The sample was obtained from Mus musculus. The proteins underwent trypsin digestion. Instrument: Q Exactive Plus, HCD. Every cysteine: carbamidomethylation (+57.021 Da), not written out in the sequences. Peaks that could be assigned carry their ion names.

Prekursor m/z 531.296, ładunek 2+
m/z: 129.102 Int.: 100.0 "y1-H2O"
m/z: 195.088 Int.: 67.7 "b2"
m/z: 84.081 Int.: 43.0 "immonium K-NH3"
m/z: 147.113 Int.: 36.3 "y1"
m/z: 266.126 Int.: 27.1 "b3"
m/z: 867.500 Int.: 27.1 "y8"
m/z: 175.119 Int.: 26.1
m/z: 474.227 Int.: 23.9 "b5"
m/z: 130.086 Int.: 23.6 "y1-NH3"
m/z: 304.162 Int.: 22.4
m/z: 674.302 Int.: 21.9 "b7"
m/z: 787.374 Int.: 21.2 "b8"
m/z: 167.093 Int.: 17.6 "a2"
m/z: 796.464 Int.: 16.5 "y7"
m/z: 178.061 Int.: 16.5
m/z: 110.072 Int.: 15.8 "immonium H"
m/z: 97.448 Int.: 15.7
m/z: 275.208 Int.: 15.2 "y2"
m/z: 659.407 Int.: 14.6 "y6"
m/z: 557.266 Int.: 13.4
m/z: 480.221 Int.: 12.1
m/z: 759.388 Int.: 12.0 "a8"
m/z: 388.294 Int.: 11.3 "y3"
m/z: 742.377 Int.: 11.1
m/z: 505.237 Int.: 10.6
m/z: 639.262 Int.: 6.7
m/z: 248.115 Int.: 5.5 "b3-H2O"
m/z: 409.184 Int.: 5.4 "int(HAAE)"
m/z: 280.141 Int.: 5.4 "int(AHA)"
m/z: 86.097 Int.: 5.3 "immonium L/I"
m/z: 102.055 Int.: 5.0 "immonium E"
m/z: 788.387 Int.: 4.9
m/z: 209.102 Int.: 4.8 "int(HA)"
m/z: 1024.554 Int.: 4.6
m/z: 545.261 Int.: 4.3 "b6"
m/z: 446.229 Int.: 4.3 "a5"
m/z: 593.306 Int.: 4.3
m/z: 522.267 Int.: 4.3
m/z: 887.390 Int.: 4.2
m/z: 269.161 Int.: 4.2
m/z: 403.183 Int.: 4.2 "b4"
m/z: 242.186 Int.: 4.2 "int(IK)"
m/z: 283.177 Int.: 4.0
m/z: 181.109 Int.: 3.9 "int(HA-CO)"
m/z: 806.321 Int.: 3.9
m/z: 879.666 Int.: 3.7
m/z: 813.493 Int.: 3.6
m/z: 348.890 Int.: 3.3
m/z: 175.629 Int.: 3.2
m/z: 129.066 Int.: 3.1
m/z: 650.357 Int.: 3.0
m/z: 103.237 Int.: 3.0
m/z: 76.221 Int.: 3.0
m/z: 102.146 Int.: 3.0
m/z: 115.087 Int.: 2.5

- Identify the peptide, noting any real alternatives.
  GHAHAAEIKK
Certainty: secure

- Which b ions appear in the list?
  b2, b3, b4, b5, b6, b7 and b8.

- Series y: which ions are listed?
  y1, y2, y3, y6, y7 and y8.